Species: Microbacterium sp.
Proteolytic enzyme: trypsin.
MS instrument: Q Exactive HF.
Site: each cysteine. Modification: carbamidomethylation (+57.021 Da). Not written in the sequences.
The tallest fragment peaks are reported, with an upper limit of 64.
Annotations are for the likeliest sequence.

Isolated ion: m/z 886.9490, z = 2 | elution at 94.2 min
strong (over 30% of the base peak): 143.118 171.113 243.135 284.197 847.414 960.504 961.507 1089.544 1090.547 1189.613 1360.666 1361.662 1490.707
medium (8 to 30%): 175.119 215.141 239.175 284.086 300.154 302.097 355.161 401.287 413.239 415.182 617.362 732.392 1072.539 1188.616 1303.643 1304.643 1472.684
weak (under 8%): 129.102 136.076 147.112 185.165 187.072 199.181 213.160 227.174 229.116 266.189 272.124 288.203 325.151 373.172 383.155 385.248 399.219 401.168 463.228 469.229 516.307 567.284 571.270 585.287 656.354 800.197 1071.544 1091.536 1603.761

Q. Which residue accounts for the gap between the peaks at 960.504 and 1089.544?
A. A residue mass of 129.043, that of glutamate (E), matches the observed gap of 129.040.

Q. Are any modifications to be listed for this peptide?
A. None to report.

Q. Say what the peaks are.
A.
a2: 143.118
b2: 171.113
y1: 175.119
internal EG: 187.072
internal LL-CO: 199.181
internal LE-CO: 215.141
internal LL: 227.174
internal VE: 229.116
internal LE: 243.135
b3-H2O: 266.189
internal GDV: 272.124
internal EGD-H2O: 284.086
b3: 284.197
y2: 288.203
internal LEG: 300.154
internal EGD: 302.097
a4: 385.248
internal EGDV: 401.168
y3: 401.287
b4: 413.239
internal LEGD: 415.182
y4: 516.307
b6-H2O: 567.284
b6: 585.287
y5: 617.362
y6: 732.392
y7: 847.414
y8: 960.504
y8 M+1: 961.507
y9-H2O: 1071.544
y9: 1089.544
y10: 1188.616
y11: 1303.643
y12: 1360.666
y13-NH3: 1472.684

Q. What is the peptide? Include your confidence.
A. GLLEGDVEIDDTDLLR
Estimated confidence: 0.99

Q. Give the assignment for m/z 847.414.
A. m/z 847.414 is y7: the last 7 residues (DDTDLLR), charge 1+.

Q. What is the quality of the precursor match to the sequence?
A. The expected m/z is 886.9493, making the error -0.3 ppm.